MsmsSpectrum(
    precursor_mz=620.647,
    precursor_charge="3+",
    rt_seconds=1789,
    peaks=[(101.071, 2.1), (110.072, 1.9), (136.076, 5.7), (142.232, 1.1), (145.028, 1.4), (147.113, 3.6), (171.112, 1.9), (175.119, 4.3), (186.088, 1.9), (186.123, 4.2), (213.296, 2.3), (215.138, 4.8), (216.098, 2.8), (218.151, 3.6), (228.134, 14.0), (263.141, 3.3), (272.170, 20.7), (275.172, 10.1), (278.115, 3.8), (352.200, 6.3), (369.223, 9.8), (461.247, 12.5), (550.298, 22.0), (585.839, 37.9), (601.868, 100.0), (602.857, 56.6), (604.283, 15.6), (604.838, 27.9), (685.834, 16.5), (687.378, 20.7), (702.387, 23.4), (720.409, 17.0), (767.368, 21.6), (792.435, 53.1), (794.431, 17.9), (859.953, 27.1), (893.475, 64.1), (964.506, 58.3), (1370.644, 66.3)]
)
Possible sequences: unidentified

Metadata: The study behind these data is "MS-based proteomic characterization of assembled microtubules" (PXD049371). The sample is from Bos taurus. The study examines whether GDP-tubulin can assemble into microtubules. Proteomics compares the protein content of tubulin purified from bovine brain (Total) with microtubules grown from stable GMPCPP seeds in the presence of GDP-tubulin or GTP-tubulin. Sample details: material: assembled microtubules from brain tubulin; treatment: assembly with GDP-tubulin. The protease used was trypsin. Instrument: Q Exactive HF.